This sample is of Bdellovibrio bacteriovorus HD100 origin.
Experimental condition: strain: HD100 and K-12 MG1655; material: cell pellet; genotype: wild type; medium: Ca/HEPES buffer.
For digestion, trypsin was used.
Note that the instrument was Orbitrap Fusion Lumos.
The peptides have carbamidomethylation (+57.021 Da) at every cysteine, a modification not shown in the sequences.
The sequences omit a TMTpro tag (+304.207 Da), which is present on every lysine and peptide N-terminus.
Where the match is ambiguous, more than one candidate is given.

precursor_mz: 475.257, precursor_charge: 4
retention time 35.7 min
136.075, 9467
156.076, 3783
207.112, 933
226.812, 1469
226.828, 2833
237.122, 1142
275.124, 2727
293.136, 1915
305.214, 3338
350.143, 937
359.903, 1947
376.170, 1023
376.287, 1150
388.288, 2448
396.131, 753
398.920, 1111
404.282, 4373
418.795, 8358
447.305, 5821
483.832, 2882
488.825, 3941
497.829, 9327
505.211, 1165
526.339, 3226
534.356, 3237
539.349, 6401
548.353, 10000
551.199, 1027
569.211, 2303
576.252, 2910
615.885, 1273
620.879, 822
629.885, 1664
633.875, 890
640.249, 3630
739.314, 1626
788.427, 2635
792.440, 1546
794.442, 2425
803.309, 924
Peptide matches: {"VKGTTYAEM[Oxidation]HH": "confident, 99%"}
Formula: C71[13C]14H134N18[15N]4O24S; Explained intensity: 75%; Cleavages seen: 9 of 10; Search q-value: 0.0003; Source protein: NADH-quinone oxidoreductase subunit F (nuoF, Q6MIR7); Residues: 420-430; Protein's organism: Bdellovibrio bacteriovorus; Stretches of unproven order: E8-M9
Interpreted peaks: 548.353 -> b(5)²⁺, 136.075 -> imm Y, 497.829 -> b(4)²⁺, 418.795 -> b(2)²⁺, 539.349 -> b(5)-H2O²⁺, 447.305 -> b(3)²⁺, 404.282 -> b(1), 488.825 -> b(4)-H2O²⁺, 156.076 -> y(1), 640.249 -> y(5), 305.214 -> intact tag, 576.252 -> y(5)-CH4SO, 275.124 -> y(2)-H2O, 794.442 -> b(9)-H2O²⁺, 569.211 -> y(4), 293.136 -> y(2), 629.885 -> b(6)²⁺, 739.314 -> y(6)-CH4SO, 505.211 -> y(4)-CH4SO, 376.287 -> a(1), 551.199 -> y(4)-H2O, 376.170 -> y(3)-CH4SO, 803.309 -> y(6), 620.879 -> b(6)-H2O²⁺